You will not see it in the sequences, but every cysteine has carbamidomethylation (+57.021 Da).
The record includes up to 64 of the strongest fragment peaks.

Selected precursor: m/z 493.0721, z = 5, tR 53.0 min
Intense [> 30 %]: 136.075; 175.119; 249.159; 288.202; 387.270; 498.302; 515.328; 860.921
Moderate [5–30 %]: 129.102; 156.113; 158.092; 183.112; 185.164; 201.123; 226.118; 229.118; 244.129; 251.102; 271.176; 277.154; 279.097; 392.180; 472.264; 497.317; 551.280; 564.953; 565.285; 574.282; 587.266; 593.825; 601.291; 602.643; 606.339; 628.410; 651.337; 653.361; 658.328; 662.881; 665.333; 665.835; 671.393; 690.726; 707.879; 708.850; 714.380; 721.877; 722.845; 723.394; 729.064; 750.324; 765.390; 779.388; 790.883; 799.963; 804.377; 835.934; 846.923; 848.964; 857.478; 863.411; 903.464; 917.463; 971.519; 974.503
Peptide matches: {"LYDLDKDEKISRDELLQVLR": "firm"}
Calculated monoisotopic mass: 2460.3224 Da | Precursor error: +0.7 ppm | Share of listed intensity explained: 70% | Source protein: Calcineurin B homologous protein 1 (CHP1, Q99653) | Residues: 121-140 | Neutral mass: 2460.324 Da | Residues the ladder does not order: L1-Y2, L4-K6, E8-K9, I10-E14
Assigned peaks: 136.075 = immonium Y; 158.092 = y(1)-17; 175.119 = y(1); 183.112 = internal-IS-18; 201.123 = internal-IS; 229.118 = internal-DL; 244.129 = internal-DK; 249.159 = a(2); 251.102 = internal-YD-28; 271.176 = y(2)-17; 277.154 = b(2); 279.097 = internal-YD; 288.202 = y(2); 387.270 = y(3); 392.180 = b(3); 497.317 = y(4)-18; 498.302 = y(4)-17; 515.328 = y(4); 574.282 = b(14)^3; 606.339 = y(10)-17^2; 628.410 = y(5); 662.881 = y(11)-17^2; 671.393 = y(11)^2; 690.726 = y(17)^3; 729.064 = y(18)^3; 799.963 = y(13)^2; 848.964 = y(14)-17^2; 857.478 = y(14)^2; 860.921 = b(14)^2; 863.411 = b(7); 917.463 = b(15)^2

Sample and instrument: Sample organism: Homo sapiens. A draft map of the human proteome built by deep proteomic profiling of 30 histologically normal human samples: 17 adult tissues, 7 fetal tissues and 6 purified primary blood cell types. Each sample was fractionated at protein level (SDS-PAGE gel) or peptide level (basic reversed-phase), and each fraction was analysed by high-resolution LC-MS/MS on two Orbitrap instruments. Recorded for this sample: clinical group: histologically normal; time: fetal; material: heart; extract: basic reversed-phase peptide fractionation; method: basic reversed-phase fractionation, LTQ Orbitrap Elite; fraction: 08. Proteolysis: trypsin. How were the ions fragmented? By HCD.